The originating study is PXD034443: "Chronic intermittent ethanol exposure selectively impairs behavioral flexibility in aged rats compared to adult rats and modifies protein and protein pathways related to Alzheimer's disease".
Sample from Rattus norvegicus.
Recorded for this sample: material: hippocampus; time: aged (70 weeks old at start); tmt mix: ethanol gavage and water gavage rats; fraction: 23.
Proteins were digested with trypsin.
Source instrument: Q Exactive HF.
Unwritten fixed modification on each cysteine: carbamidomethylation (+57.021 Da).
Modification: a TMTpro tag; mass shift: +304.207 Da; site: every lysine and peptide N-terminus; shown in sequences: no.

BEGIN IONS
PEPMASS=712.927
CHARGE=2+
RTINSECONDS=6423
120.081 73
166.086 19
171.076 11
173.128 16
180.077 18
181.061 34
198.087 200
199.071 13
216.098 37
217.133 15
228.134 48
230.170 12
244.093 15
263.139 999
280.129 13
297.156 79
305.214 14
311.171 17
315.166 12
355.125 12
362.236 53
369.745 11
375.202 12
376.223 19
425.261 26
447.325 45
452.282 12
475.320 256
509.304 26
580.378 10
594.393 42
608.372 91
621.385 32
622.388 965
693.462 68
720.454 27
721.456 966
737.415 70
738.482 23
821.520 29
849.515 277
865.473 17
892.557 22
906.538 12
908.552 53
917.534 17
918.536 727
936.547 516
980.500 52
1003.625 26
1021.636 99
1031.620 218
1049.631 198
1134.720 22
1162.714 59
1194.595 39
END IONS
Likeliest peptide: GIFVQSLIPF (99%)
Chemical formula: C64[13C]7H110N12[15N]2O16 | Theoretical neutral mass: 1423.8400 Da | Backbone bonds with an ion: 9 of 9 | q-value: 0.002 | Source protein: Inactive hydroxysteroid dehydrogenase-like protein 1 (Hsdl1, Q4V8B7) | Cleavage: one end was not made by the enzyme | Stretches of unproven order: none
Peak assignments: F immonium 120.081, y(1) 166.086, QS-H2O internal 198.087, QS internal 216.098, VQ internal 228.134, y(2) 263.139, VQS-H2O internal 297.156, tag ion 305.214, VQS internal 315.166, b(1) 362.236, FVQ internal 375.202, y(3) 376.223, a(2) 447.325, b(2) 475.320, a(3) 594.393, b(3) 622.388, a(4) 693.462, b(4) 721.456, a(5) 821.520, b(5) 849.515, a(6) 908.552, b(6)-H2O 918.536, b(6) 936.547, a(7) 1021.636, b(7)-H2O 1031.620, b(7) 1049.631, a(8) 1134.720, b(8) 1162.714